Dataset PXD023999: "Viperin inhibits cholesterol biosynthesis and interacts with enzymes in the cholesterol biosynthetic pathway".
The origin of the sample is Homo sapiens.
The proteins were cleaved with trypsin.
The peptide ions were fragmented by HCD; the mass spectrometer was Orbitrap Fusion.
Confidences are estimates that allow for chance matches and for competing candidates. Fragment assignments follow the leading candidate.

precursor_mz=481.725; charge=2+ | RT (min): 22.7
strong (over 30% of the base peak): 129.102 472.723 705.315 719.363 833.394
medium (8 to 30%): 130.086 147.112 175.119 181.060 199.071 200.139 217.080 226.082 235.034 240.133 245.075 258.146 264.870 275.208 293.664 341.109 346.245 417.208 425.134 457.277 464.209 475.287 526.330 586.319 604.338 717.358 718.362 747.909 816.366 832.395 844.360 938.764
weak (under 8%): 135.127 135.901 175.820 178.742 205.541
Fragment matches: {"y1-H2O+": 129.102, "y1-NH3+": 130.086, "y1+": 147.112, "int AK": 200.139, "int DE-CO": 217.080, "b2-H2O+": 226.082, "int DE": 245.075, "y2+": 275.208, "y5-H2O++": 293.664, "b3-H2O+": 341.109, "y3+": 346.245, "y7++": 417.208, "y4-H2O+": 457.277, "precursor-H2O++": 472.723, "y4+": 475.287, "y5-H2O+": 586.319, "y5+": 604.338, "y6+": 719.363, "y7-NH3+": 816.366, "y7+": 833.394}
Rank 1: ENDEEAKK
Confidence: very strong
Modifications: none; Elemental formula: C38H63N11O18; From protein: Protein O-glucosyltransferase 3 (POGLUT3, Q7Z4H8); Position in protein: 432-439; Organism: Homo sapiens; Observed mass: 961.435 Da; Order not shown by the fragments: none